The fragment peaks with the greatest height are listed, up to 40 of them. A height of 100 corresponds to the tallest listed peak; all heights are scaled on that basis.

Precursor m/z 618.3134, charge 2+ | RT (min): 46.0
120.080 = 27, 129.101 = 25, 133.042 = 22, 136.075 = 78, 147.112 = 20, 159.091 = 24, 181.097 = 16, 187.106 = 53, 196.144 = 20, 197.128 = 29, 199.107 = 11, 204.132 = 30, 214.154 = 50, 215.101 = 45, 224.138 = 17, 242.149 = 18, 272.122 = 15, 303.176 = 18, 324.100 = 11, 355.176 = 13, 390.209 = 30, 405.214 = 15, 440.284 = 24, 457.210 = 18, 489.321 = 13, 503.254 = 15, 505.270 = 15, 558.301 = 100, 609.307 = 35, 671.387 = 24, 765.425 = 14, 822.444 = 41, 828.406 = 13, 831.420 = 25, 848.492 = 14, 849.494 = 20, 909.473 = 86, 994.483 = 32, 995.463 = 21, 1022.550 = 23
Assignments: 147.112: y1 | 204.132: y2 | 390.209: y3 | 558.301: y5 | 671.387: y6 | 831.420: y7 | 994.483: y8 | 242.149: b2 | 405.214: b3 | 129.101: y1-H2O | 187.106: y2-NH3 | 224.138: b2-H2O | 828.406: b7-H2O | 214.154: a2 | 609.307: prec-H2O 2+ | 324.100: int(YC(+57.02)) | 355.176: int(PAW) | 133.042: immonium C(cam) | 136.075: immonium Y | 159.091: immonium W
Sequences that fit:
* QLYC(+57.02)LPAWGK	99%
PTMs: carbamidomethylation on C4; Chemical formula: C58H86N14O14S; Theoretical neutral mass: 1234.6169 Da; Explained intensity: 57%; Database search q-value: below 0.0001; Stretches of unproven order: Q1-L2, P6-A7

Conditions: Species: Caenorhabditis elegans. Conditions of this sample: material: embryos; treatment: heat stress (26 °C); extract: GFP-Trap immunoprecipitation. Enzyme used for proteolysis: trypsin. Acquisition details: instrument Orbitrap Exploris 480, fragmentation HCD.